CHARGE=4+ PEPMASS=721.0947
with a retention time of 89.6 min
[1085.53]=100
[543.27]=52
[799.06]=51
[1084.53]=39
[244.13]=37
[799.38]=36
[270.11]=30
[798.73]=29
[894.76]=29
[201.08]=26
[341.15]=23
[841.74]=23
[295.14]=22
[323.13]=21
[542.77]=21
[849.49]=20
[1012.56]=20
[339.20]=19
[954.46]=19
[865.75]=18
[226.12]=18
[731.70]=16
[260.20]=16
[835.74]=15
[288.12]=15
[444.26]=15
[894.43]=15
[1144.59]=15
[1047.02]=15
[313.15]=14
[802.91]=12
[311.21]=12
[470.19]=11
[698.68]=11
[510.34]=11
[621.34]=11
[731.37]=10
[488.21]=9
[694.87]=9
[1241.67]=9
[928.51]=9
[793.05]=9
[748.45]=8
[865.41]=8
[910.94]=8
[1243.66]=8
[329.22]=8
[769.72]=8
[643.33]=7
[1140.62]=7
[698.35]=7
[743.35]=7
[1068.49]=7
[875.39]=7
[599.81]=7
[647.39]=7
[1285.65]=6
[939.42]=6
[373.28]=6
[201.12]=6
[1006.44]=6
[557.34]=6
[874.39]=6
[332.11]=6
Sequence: EASAESDVGKSSESEFTQYTTHHILK 0.99
Modified residues: none | Molecular formula: C123H189N33O47 | Theoretical neutral mass: 2880.3414 Da | Share of listed intensity explained: 48% | Organism: Homo sapiens | Precursor neutral mass: 2880.350 Da | Order taken from the database: E1-A2, G9-K10, S12-E13, S14-E15, L25-K26
Peaks accounted for: 260.20: y2, 373.28: y3, 510.34: y4, 647.39: y5, 748.45: y6, 849.49: y7, 1012.56: y8, 1140.62: y9, 1241.67: y10, 621.34: y10 2+, 694.87: y11 2+, 802.91: y13 2+, 910.94: y15 2+, 954.46: y16 2+, 1047.02: y18 2+, 698.35: y18 3+, 731.37: y19 3+, 769.72: y20 3+, 798.73: y21 3+, 841.74: y22 3+, 865.41: y23 3+, 894.43: y24 3+, 201.08: b2, 288.12: b3, 270.11: b3-H2O, 341.15: b4-H2O, 470.19: b5-H2O, 332.11: int. ESD, 698.68: y18 3+ isotope, 731.70: y19 3+ isotope, 799.06: y21 3+ isotope, 865.75: y23 3+ isotope, 894.76: y24 3+ isotope

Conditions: Species in the dataset: Homo sapiens and Mus musculus. The peptides result from digestion with trypsin. The measurements were made on Q Exactive.